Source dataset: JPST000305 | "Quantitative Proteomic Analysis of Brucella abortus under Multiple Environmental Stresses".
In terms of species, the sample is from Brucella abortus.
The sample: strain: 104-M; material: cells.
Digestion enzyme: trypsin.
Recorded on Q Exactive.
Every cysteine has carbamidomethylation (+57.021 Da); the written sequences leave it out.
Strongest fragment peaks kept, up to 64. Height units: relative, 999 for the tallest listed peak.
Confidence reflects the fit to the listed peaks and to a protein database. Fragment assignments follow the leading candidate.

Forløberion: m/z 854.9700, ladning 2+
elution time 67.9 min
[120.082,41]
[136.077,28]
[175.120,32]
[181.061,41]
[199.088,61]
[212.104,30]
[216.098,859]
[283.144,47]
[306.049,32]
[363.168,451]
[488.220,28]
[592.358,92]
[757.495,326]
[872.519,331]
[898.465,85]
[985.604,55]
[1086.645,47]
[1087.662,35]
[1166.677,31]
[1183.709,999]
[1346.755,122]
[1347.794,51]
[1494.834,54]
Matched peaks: y11 at 1183.709; b2 at 216.098; b3 at 363.168; y8 at 872.519; y7 at 757.495; y11²⁺ at 592.358; y9 at 985.604; y10 at 1086.645; immonium F at 120.082; y1 at 175.120; y11-NH3 at 1166.677; immonium Y at 136.077
Candidate peptides:
* SQFYPTLN[Deamidated]SVAIVLR, probability 99%
Modified residues: deamidation on N8
Calculated mass: 1707.9196 Da
Precursor error: +3.4 ppm
Bond coverage: 8 of 14
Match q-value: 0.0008
Source protein: OmpA family protein (BruAb1_1209, Q57CT7)
Protein's organism: Brucella abortus
Neutral mass: 1707.925 Da
Order taken from the database: S1-Q2, S9-L14